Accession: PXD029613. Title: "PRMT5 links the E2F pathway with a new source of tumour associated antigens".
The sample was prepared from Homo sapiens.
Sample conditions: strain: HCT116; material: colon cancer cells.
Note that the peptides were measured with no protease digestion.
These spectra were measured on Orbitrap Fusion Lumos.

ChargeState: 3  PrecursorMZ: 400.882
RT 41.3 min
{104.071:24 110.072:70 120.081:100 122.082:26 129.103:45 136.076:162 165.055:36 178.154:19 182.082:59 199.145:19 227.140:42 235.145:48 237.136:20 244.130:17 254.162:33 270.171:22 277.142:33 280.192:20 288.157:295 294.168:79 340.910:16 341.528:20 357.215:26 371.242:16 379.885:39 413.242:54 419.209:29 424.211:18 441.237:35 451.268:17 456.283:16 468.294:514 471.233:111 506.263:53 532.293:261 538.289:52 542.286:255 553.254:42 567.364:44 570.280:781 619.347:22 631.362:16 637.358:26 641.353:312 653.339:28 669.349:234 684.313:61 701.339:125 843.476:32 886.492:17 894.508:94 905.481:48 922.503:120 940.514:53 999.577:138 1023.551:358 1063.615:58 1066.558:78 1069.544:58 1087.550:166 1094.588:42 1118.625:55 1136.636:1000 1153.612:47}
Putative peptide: HRFEVPRM(ox)L
Certainty: high
Other contenders: n/a
Mods: oxidation on M8; Share of listed intensity explained: 50%; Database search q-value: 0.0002; Taxon: Homo sapiens; Precursor neutral mass: 1199.624 Da
Fragment ions:
{104.071:24(?) 110.072:70(H immonium) 120.081:100(F immonium) 122.082:26(?) 129.103:45(?) 136.076:162(?) 165.055:36(?) 178.154:19(?) 182.082:59(?) 199.145:19(?) 227.140:42(?) 235.145:48(?) 237.136:20(?) 244.130:17(?) 254.162:33(?) 270.171:22(?) 277.142:33(b2-NH3) 280.192:20(?) 288.157:295(?) 294.168:79(b2) 340.910:16(?) 341.528:20(?) 357.215:26(?) 371.242:16(y3-CH4SO) 379.885:39(?) 413.242:54(a3) 419.209:29(?) 424.211:18(b3-NH3) 441.237:35(b3) 451.268:17(?) 456.283:16(?) 468.294:514(y4-CH4SO) 471.233:111(?) 506.263:53(?) 532.293:261(y4) 538.289:52(?) 542.286:255(a4) 553.254:42(b4-NH3) 567.364:44(y5-CH4SO) 570.280:781(b4) 619.347:22(?) 631.362:16(y5) 637.358:26(?) 641.353:312(a5) 653.339:28(?) 669.349:234(b5) 684.313:61(?) 701.339:125(?) 843.476:32(y7-CH4SO) 886.492:17(?) 894.508:94(a7) 905.481:48(b7-NH3) 922.503:120(b7) 940.514:53(?) 999.577:138(y8-CH4SO) 1023.551:358(?) 1063.615:58(?) 1066.558:78(?) 1069.544:58(b8) 1087.550:166(?) 1094.588:42(?) 1118.625:55(?) 1136.636:1000(?) 1153.612:47(?)}